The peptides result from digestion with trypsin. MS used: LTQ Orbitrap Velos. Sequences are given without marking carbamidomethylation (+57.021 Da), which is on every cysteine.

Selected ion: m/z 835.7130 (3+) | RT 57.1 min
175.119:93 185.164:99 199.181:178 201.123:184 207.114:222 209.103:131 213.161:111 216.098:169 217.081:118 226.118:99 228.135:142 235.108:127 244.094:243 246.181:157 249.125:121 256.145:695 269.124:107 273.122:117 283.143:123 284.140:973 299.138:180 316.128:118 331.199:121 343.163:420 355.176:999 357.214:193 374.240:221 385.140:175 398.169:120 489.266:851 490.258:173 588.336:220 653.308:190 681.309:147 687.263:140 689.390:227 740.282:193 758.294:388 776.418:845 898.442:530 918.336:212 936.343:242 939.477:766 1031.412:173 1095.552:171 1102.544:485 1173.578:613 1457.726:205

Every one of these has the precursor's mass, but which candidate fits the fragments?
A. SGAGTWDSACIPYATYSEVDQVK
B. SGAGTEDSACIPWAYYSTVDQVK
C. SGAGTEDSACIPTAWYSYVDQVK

B

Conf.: very high
Fragment matches: {"201.12": "int(TV)", "207.11": "int(AY-28)", "216.10": "b3", "228.14": "int(QV)", "235.11": "int(AY)", "244.09": "int(DQ)", "246.18": "y2", "256.15": "int(PW-28)", "273.12": "b4", "284.14": "int(PW)", "343.16": "int(VDQ)", "355.18": "int(PWA)", "357.21": "y3-17", "374.24": "y3", "398.17": "int(AYY)", "489.27": "y4", "588.34": "y5", "681.31": "int(PWAYY)", "687.26": "b8-18", "689.39": "y6", "758.29": "b9-18", "776.42": "y7", "918.34": "b10-18", "936.34": "b10", "939.48": "y8", "1031.41": "b11-18", "1102.54": "y9", "1173.58": "y10"}